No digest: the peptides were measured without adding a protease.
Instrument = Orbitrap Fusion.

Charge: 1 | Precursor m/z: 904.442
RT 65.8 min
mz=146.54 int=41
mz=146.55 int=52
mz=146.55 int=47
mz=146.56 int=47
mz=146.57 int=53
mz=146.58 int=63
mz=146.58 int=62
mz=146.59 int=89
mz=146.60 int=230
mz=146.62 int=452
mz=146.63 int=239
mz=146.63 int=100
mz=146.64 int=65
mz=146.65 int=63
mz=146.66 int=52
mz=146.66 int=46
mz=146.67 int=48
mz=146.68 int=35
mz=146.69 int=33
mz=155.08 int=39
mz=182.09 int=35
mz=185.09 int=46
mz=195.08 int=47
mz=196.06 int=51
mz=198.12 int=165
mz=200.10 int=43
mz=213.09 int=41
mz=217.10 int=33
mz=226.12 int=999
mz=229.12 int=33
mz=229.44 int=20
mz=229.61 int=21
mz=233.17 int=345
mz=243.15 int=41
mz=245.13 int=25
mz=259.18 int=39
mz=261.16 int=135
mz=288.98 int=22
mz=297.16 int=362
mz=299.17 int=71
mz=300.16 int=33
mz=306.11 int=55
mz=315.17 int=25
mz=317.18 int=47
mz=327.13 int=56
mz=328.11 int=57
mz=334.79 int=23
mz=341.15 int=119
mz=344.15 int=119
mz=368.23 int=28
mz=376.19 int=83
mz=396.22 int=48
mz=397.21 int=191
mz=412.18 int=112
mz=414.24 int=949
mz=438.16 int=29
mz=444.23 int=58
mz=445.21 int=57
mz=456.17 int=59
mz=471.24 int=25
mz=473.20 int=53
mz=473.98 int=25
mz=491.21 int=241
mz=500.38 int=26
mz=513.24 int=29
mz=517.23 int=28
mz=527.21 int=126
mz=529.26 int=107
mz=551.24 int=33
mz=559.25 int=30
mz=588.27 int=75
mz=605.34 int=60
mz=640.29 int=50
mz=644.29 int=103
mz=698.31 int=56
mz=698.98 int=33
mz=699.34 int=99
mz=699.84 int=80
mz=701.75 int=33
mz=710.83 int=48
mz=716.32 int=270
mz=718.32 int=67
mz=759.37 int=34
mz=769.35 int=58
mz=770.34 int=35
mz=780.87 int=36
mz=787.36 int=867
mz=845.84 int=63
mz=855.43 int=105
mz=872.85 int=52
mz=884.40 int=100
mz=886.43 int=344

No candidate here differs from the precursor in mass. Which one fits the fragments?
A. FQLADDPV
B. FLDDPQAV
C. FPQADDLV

B
The b and y ion matches total 1 for A, 10 for B and 4 for C.

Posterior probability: 0.99
Ions assigned: 317.18 y_3, 414.24 y_4, 529.26 y_5, 644.29 y_6, 261.16 b_2, 376.19 b_3, 491.21 b_4, 588.27 b_5, 716.32 b_6, 787.36 b_7, 299.17 y_3-H2O, 396.22 y_4-H2O, 397.21 y_4-NH3, 473.20 b_4-H2O, 698.31 b_6-H2O, 769.35 b_7-H2O, 770.34 b_7-NH3, 233.17 a_2, 759.37 a_7, 886.43 parent-H2O, 297.16 internal PQA, 328.11 internal DDP, 341.15 internal DPQ, 344.15 internal LDD, 412.18 internal DPQA, 456.17 internal DDPQ